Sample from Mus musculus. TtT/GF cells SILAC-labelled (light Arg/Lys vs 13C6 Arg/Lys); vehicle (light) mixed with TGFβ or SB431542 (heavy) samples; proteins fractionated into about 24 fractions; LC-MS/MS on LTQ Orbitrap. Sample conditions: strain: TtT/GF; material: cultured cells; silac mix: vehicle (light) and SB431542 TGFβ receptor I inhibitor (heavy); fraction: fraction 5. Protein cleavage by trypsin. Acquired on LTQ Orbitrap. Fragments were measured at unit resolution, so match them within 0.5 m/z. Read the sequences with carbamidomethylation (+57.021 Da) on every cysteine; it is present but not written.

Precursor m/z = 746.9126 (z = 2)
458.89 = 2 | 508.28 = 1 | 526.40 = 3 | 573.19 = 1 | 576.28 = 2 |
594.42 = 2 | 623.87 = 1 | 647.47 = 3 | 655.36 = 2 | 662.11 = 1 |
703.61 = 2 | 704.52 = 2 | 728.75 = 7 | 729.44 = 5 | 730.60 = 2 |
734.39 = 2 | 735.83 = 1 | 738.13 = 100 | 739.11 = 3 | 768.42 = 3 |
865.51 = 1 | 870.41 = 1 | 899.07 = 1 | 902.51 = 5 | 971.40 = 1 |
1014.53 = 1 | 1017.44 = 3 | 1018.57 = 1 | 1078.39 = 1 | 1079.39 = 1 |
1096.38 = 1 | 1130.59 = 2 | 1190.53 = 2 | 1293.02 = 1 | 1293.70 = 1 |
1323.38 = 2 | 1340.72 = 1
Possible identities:
1. QAYIDK(+6)LEELMK(+6) - 99%
Mass error: +4.1 ppm; Bonds covered: 6 of 11; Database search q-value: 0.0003; From protein: Heat shock protein 105 kDa (Hsph1, Q61699); Protein positions: 687-698; Precursor neutral mass: 1491.811 Da; Residues whose order the peaks leave open: Q1-A2, Y3-I4, E9-K12
Peak assignments: 526.40 y4+ | 655.36 y5+ | 768.42 y6+ | 902.51 y7+ | 1017.44 y8+ | 647.47 y10++ | 738.13 p-H2O++ | 1018.57 y8+ 13C